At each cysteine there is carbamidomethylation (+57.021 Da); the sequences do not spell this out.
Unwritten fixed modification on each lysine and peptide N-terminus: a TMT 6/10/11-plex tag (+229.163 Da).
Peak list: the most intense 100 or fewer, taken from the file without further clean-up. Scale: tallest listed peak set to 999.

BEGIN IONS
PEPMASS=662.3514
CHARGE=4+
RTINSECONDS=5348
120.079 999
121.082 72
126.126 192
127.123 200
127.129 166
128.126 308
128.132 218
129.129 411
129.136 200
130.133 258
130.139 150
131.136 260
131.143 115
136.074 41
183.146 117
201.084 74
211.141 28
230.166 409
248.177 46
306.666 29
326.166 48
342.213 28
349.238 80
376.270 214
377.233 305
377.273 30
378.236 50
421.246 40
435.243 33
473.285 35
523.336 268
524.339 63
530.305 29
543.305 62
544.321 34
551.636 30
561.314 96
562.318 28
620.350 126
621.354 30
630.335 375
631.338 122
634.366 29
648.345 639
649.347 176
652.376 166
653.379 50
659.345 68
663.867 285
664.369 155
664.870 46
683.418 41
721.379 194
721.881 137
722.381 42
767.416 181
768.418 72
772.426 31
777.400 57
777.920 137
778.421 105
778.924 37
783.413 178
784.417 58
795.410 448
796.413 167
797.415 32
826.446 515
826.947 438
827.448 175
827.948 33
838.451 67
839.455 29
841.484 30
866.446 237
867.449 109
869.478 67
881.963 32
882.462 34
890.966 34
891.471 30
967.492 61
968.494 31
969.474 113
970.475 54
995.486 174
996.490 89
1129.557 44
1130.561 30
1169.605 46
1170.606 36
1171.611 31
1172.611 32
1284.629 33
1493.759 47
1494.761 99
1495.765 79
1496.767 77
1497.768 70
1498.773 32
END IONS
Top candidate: FPSSFAEPLDKGEMEFK
P(correct): 0.99
Chemical formula: C114[13C]12H191N22[15N]3O34S
Monoisotopic mass: 2645.4020 Da
Explained intensity: 89%
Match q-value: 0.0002
From protein: Microtubule-associated protein 2 (Map2, P20357)
Protein positions: 167-183
Order not shown by the fragments: P2-S3, D10-K11, G12-E13
Interpreted peaks: 376.270 -> y1 | 523.336 -> y2 | 652.376 -> y3 | 783.413 -> y4 | 969.474 -> y6 | 721.379 -> y8 2+ | 777.920 -> y9 2+ | 826.446 -> y10 2+ | 890.966 -> y11 2+ | 377.233 -> b1 | 561.314 -> b3 | 648.345 -> b4 | 795.410 -> b5 | 866.446 -> b6 | 995.486 -> b7 | 634.366 -> y3-H2O | 881.963 -> y11-H2O 2+ | 543.305 -> b3-H2O | 630.335 -> b4-H2O | 777.400 -> b5-H2O | 349.238 -> a1 | 620.350 -> a4 | 767.416 -> a5 | 838.451 -> a6 | 967.492 -> a7 | 183.146 -> int(PL-CO) | 201.084 -> int(AE) | 211.141 -> int(PL) | 326.166 -> int(PLD) | 473.285 -> int(DK) | 530.305 -> int(DKG) | 544.321 -> int(KGE) | 659.345 -> int(DKGE) | 683.418 -> int(PLDK) | 869.478 -> int(PLDKGE) | 120.079 -> Imm-F | 230.166 -> whole tag | 126.126 -> tag reporter | 127.123 -> tag reporter | 127.129 -> tag reporter | 128.126 -> tag reporter | 128.132 -> tag reporter | 129.129 -> tag reporter | 129.136 -> tag reporter | 130.133 -> tag reporter | 130.139 -> tag reporter | 131.136 -> tag reporter | 131.143 -> tag reporter | 121.082 -> Imm-F isotope | 377.273 -> y1 isotope | 378.236 -> b1 isotope | 524.339 -> y2 isotope | 562.318 -> b3 isotope | 621.354 -> a4 isotope | 631.338 -> b4-H2O isotope | 649.347 -> b4 isotope | 653.379 -> y3 isotope | 721.881 -> y8 2+ isotope | 722.381 -> y8 2+ 2nd isotope | 768.418 -> a5 isotope | 778.421 -> y9 2+ isotope | 778.924 -> y9 2+ 2nd isotope | 784.417 -> y4 isotope | 796.413 -> b5 isotope | 797.415 -> b5 2nd isotope | 826.947 -> y10 2+ isotope | 827.448 -> y10 2+ 2nd isotope | 827.948 -> y10 2+ 3rd isotope | 839.455 -> a6 isotope | 867.449 -> b6 isotope | 882.462 -> y11-H2O 2+ isotope | 891.471 -> y11 2+ isotope | 968.494 -> a7 isotope | 970.475 -> y6 isotope | 996.490 -> b7 isotope

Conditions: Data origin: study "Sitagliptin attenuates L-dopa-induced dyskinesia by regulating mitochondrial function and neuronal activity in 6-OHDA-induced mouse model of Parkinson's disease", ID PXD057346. The sample material stems from Mus musculus. Conditions of this sample: run type: fraction series; material: striatum; mixed conditions: vehicle + L-dopa and sitagliptin + L-dopa; fraction: fraction 07. Enzyme: trypsin. The measurements used Orbitrap Exploris 240 as the mass spectrometer and HCD for fragmentation.